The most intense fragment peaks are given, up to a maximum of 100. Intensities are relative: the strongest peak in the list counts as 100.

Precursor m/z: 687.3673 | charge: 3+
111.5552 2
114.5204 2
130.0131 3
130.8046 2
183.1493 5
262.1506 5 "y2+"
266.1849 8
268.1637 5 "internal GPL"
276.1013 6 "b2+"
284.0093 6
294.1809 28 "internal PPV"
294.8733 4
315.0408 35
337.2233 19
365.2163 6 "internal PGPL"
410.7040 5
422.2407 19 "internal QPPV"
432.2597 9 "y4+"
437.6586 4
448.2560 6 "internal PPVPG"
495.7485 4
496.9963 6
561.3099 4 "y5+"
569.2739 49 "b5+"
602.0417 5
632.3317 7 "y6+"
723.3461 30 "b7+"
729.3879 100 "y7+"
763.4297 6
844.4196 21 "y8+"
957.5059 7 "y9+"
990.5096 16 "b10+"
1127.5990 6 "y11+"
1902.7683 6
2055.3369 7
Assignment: M(ox)QPPVPGPLGLLDPAEGLSR
Probability correct: 99%
PTMs: oxidation on M1
Formula: C91H150N24O28S
Share of listed intensity explained: 72%
From protein: Transmembrane protein 255B (TMEM255B, Q8WV15)
Location: 1-20
Protein's organism: Homo sapiens

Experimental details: Organism: Homo sapiens. Cleaved with trypsin. Note that fragmentation was by HCD.